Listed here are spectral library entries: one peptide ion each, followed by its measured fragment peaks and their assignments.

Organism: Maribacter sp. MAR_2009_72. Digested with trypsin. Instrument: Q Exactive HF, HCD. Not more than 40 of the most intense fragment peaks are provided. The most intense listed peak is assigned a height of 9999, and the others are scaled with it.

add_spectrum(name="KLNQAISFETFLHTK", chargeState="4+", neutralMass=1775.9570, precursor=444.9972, mass_to_charge=[129.1023,130.0864,136.0760,143.1180,147.1128,187.1080,187.1442,199.1802,207.1130,215.1391,216.1240,235.1075,242.6485,243.1333,248.1603,249.1612,359.0289,373.2556,385.2128,438.2161,448.2554,467.2644,484.2879,493.7349,498.3053,500.2793,518.2726,538.2998,553.3472,554.3503,555.3290,613.3666,645.3773,675.3819,718.3560,746.4200,762.3445,857.4404,875.4372,1004.4707], relInt=[1852,801,1401,2009,1510,3476,9999,782,6528,4970,1368,1640,827,2746,903,1240,2293,1317,1103,984,2790,853,1422,859,825,791,901,1346,784,1066,2500,1293,935,1937,1210,1778,2016,993,4045,1014], annotation=["y1-H2O","y1-NH3","","","y1","","","","","","","","b4^2","","y2","","","","y3","","","b4-NH3","b4","","y4","","","b5-NH3","","","b5","","y5","","","y6","","y7-H2O","",""])
Match confidence: almost certain, 99%